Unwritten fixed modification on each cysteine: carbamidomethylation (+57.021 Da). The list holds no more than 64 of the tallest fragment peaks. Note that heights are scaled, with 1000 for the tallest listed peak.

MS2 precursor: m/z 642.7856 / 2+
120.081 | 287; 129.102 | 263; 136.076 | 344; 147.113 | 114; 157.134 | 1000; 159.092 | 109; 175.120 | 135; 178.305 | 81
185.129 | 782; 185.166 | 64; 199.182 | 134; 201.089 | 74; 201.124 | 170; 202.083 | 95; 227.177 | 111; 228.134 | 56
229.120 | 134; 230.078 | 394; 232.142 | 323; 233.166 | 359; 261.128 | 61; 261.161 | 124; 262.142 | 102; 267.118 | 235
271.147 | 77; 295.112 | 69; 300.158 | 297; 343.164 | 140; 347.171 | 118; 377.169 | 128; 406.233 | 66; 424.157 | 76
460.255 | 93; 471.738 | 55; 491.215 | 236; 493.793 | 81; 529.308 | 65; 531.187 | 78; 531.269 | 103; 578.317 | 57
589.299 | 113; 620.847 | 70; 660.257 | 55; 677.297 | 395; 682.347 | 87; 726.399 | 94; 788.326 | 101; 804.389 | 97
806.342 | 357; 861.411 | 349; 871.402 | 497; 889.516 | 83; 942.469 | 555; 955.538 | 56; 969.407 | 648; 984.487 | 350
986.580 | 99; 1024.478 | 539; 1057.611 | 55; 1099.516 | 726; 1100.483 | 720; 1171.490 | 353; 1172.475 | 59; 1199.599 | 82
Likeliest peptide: LAMYEWNDDK, more likely than not or IAMYEWNDDK, less likely
Neutral mass: 1283.557 Da
Ions assigned for the first candidate: 147.113: y(1), 262.142: y(2), 377.169: y(3), 491.215: y(4), 677.297: y(5), 806.342: y(6), 969.407: y(7), 1171.490: y(9), 185.129: b(2), 129.102: y(1)-H2O, 788.326: y(6)-H2O, 157.134: a(2), 424.157: int MYE, 531.187: int WNDD, 136.076: immonium Y, 159.092: immonium W
Further peaks fit a co-eluting peptide: NDIPYFETSAK, 2+, precursor 642.81. Ions: 230.078: b(2), 343.164: b(3), 406.233: y(4), 682.347: y(6), 942.469: y(8)

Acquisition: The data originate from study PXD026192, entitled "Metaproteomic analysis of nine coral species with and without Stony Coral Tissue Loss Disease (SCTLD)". Sample conditions: organism: Colpophyllia natans; material: coral nubbin (tissue with skeleton). Peptides were generated by digestion with trypsin. Which instrument? Orbitrap Fusion Lumos.